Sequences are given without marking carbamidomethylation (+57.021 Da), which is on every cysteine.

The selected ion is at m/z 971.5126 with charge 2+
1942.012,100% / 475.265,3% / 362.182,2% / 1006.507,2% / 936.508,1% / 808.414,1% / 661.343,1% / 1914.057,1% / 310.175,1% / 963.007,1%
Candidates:
#1 (pyro)-EIHLWFKPEELIDYK, probability 0.30
#2 something else, probability 0.70
Precursor neutral mass: 1941.011 Da
Fragment matches: [(310.175, "y2+"), (1006.507, "y8+"), (362.182, "b3+"), (475.265, "b4+"), (661.343, "b5+"), (808.414, "b6+"), (936.508, "b7+"), (1942.012, "parent+")]

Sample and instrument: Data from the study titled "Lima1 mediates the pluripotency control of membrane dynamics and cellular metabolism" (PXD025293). Biological source: Mus musculus. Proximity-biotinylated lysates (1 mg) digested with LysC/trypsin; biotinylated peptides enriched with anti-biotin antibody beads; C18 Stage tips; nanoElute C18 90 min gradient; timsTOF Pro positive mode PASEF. Peptides were generated by digestion with trypsin. Measurements were performed with timsTOF Pro as the instrument. Multiply charged fragments may be listed at their singly charged m/z, since the data were charge-deconvoluted.